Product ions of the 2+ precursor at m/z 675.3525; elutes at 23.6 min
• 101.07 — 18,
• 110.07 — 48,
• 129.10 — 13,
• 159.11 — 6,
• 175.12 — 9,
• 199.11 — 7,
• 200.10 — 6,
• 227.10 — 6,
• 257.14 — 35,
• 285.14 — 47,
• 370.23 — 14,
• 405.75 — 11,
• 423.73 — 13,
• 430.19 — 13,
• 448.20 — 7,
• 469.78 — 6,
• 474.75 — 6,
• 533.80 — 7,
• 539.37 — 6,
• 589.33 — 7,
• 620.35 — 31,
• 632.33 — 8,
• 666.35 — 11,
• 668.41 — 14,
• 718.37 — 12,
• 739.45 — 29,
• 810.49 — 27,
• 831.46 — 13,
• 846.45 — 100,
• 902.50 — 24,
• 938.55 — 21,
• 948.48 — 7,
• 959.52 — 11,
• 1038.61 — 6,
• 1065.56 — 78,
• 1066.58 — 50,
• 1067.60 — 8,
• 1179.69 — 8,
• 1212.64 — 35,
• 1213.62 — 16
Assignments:
ion	m/z
y1	175.12
y5	589.33
y6	718.37
y7	831.46
y8	902.50
y9	1065.56
y10	1212.64
b2	285.14
b3	448.20
b5	632.33
b3-18	430.19
a2	257.14
parent-18^2	666.35
imm(H)	110.07
Top hit: HFYALETEIAR (secure)
Modifications: none; Formula: C62H92N16O18; Mass error: +9.5 ppm; Bond coverage: 7 of 10; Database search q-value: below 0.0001; Order not fixed by the main ion series: T7-A10
Looks chimeric with: RLVGLEAAQQLPEPYRGK/3 at m/z 675.72, with b5 539.37, y5 620.35, b6 668.41, b7 739.45, b8 810.49, y7 846.45, b9 938.55, b11 1179.69

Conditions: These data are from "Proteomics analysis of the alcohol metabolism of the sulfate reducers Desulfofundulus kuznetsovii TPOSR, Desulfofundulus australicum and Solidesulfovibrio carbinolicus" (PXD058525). Sample details: material: cells; genotype: wild type; treatment: electron donor: ethanol; dose: 20 mM; medium: sulfate basal medium with cobalt and vitamin B12; time: mid-exponential phase. The digestion used trypsin. Mass spectrometer Orbitrap Exploris 480, fragmentation HCD.